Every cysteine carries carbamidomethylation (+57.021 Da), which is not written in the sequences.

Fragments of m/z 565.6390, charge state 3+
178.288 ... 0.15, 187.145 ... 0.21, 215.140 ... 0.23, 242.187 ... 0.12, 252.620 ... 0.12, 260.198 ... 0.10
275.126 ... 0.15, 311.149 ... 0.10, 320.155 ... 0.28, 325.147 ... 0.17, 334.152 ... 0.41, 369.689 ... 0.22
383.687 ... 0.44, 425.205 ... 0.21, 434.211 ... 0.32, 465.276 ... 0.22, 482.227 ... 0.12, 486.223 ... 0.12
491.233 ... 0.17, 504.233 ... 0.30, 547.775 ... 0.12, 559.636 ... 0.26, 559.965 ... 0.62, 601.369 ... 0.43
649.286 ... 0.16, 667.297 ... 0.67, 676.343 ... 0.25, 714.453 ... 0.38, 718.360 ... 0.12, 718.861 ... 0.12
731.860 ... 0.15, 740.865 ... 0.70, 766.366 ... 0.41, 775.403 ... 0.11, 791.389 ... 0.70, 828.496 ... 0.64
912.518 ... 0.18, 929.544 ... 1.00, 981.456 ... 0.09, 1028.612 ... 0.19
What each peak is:
260.198  y2 +IK
187.145  y3^2 +L
601.369  y5 +NN
714.453  y6 +L
828.496  y7 +N
929.544  y8 +T
465.276  y8^2
1028.612  y9 +V
275.126  b2 +HH
504.233  b4 +QT
252.620  b4^2
667.297  b5 +Y
334.152  b5^2
766.366  b6 +V
383.687  b6^2
434.211  b7^2 +T
981.456  b8 +N
491.233  b8^2
547.775  b9^2 +L
718.360  b12^2 +NNL
242.187  y2-H2O
912.518  y8-NH3
486.223  b4-H2O
649.286  b5-H2O
325.147  b5-H2O^2
425.205  b7-H2O^2
482.227  b8-H2O^2
559.636  precursor-H2O^3
559.965  precursor-NH3^3
718.861  b12^2+i
Match: HHQTYVTNLNNLIK
Probability correct: 99%
PTMs: none
Formula: C75H119N23O22
Mass error: +3.0 ppm
Explained intensity: 75%
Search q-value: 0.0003
Protein's organism: Escherichia coli
Observed mass: 1693.895 Da
Order taken from the database: Q3-T4, I13-K14

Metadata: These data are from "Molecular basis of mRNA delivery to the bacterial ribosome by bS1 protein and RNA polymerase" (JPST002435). Biological source: Escherichia coli. Sample conditions: fraction: peptide SEC fraction 10. Enzyme: trypsin. The instrument in this experiment was Orbitrap Fusion Lumos; ions were fragmented by HCD.